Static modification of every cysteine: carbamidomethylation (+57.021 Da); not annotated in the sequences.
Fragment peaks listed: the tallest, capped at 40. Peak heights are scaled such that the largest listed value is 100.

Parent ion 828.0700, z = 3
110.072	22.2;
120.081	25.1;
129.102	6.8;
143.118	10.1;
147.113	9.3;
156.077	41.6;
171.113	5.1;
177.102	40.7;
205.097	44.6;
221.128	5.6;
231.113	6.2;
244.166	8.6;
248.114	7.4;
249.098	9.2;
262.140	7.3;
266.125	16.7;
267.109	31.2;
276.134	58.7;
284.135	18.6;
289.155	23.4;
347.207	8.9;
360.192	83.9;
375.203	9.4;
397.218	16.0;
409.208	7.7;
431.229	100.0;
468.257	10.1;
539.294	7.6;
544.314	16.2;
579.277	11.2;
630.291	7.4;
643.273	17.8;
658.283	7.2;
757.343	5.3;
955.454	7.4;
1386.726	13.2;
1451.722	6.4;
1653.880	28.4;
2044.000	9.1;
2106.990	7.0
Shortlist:
  GFAVIEYDHPVEAVQAISM(ox)FDK, 90%
Molecular formula: C113H168N26O35S
Precursor error: -0.2 ppm
Share of listed intensity explained: 38%
Bond coverage: 8 of 21
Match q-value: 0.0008
Precursor neutral mass: 2481.188 Da
Interpreted peaks:
b3: 276.134
b2: 205.097
a2: 177.102
immonium F: 120.081
immonium H: 110.072
y5: 643.273
y13-CH4SO: 1386.726
y5-CH4SO: 579.277
b4: 375.203
y1: 147.113
y18-CH4SO: 2044.000
a4: 347.207
y3: 409.208
y8: 955.454
y2: 262.140
y1-H2O: 129.102

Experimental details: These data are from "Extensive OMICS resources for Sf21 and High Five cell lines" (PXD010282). The study covers Spodoptera frugiperda and Trichoplusia ni. Experimental condition: strain: Sf21; material: cells; extract: tryptic peptides, high pH reversed-phase prefractionated; method: MaxQuant Andromeda peak list, HCD FTMS. Protease used: trypsin. These are deconvoluted peaks, so an ion of higher charge, the precursor included, can appear at its 1+ m/z.